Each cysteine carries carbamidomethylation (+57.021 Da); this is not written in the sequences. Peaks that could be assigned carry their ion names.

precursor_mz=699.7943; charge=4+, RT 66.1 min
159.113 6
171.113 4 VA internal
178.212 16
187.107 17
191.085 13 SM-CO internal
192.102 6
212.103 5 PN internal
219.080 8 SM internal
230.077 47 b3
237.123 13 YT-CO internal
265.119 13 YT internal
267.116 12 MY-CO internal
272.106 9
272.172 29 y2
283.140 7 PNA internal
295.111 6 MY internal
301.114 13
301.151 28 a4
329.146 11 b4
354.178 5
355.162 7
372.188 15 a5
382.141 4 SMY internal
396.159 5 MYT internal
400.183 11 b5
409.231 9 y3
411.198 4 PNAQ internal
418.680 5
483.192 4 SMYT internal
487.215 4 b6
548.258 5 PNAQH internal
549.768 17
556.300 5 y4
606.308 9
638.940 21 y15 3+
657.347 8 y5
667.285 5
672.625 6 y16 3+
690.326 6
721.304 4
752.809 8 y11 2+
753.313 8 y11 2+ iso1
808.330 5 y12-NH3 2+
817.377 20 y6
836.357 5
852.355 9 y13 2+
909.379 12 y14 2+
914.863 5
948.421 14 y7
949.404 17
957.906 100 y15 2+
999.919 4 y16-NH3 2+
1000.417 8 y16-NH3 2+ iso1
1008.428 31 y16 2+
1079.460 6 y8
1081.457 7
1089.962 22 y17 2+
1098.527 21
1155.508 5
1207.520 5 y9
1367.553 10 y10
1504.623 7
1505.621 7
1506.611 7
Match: GGDVASMYTPNAQHCQMMCTFHPR
Probability correct: 99%
Mods: only the fixed ones; Calculated monoisotopic mass: 2795.1495 Da; Precursor mass error: -0.5 ppm; Bonds covered: 19 of 23; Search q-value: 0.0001; Source protein: Plasma kallikrein (KLKB1, A0A1D5Q7U7); Residues: 33-56; Precursor neutral mass: 2795.148 Da; Stretches of unproven order: G1-D3, A12-Q13, P23-R24

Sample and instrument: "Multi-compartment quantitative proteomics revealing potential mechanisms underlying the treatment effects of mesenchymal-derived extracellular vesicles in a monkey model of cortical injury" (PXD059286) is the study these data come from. Derived from Macaca mulatta. Cleavage enzyme: trypsin. Fragmentation by HCD; spectra measured on Orbitrap Fusion Lumos.